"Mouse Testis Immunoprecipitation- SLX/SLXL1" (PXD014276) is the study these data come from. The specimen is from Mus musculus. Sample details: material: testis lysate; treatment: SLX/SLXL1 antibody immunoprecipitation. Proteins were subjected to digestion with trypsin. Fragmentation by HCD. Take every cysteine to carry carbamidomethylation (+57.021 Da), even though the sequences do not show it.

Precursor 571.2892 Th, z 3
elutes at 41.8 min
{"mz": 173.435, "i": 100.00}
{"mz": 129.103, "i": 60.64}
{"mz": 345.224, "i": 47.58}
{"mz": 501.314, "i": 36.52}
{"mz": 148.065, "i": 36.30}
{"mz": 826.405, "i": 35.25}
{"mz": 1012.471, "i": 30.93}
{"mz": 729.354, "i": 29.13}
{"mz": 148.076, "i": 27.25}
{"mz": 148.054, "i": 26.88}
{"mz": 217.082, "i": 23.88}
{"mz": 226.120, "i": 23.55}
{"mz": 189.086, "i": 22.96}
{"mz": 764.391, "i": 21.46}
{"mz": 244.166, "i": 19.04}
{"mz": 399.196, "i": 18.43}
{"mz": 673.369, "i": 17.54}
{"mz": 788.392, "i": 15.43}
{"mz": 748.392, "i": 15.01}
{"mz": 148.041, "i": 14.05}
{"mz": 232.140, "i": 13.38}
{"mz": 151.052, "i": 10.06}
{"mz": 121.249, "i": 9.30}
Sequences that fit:
- TDELIKDAPTTQHDK (0.90)
Modified residues: none
Precursor mass error: +1.9 ppm
Share of listed intensity explained: 36%
Bond coverage: 5 of 14
Source protein: Wings apart-like protein homolog (Wapl, Q65Z40)
Order taken from the database: T1-D2, E3-K6, D7-A8, T10-Q12, H13-K15
Explained peaks: 129.103 (y1-H2O), 189.086 (a2), 217.082 (b2), 399.196 (y3), 729.354 (y6), 748.392 (y13++), 826.405 (y7), 1012.471 (y9)